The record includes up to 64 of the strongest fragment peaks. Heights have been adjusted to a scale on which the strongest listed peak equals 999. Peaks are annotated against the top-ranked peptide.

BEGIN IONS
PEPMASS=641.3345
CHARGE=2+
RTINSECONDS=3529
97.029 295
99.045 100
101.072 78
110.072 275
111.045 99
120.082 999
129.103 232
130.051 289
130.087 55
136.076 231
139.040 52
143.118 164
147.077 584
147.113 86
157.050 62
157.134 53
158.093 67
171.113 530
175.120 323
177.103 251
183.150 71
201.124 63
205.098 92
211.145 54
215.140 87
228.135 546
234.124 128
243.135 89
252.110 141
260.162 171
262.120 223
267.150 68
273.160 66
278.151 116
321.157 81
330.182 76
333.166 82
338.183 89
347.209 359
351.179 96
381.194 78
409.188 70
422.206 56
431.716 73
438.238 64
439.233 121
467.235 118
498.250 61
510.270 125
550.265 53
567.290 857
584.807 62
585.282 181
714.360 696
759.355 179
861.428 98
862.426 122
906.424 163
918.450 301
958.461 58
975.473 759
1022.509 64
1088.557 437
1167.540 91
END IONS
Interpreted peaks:
| m/z | ion |
|---|---|
| 147.077 | y1 |
| 260.162 | y2 |
| 252.110 | b2 |
| 351.179 | b3 |
| 498.250 | b4 |
| 585.282 | b5 |
| 1022.509 | b10 |
| 130.051 | y1-NH3 |
| 243.135 | y2-NH3 |
| 333.166 | b3-H2O |
| 381.194 | b7-H2O++ |
| 862.426 | b8-H2O |
| 431.716 | b8-H2O++ |
| 467.235 | b9-H2O++ |
| 438.238 | int(PPTAA) |
| 101.072 | imm Q |
| 110.072 | imm H |
| 120.082 | imm F |
Best hit: HNVFSPPTAALQ
Conf.: 0.99
Elemental formula: C58H88N16O17 | Mass error: +2.4 ppm | Matched intensity: 29% | Backbone bonds with an ion: 6 of 11 | Precursor neutral mass: 1280.654 Da | Order not shown by the fragments: H1-N2, P6-A10

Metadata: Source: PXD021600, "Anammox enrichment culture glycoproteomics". Organisms in this study: Candidatus Kuenenia stuttgartensis and Candidatus Brocadia sapporoensis. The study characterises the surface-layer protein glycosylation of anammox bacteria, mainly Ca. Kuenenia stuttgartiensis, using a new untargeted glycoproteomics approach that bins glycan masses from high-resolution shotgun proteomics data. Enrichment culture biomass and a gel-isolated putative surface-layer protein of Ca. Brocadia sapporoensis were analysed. Experimental condition: material: enrichment culture biomass. The digest was prepared with trypsin. Fragment spectra were generated by HCD and measured on Q Exactive.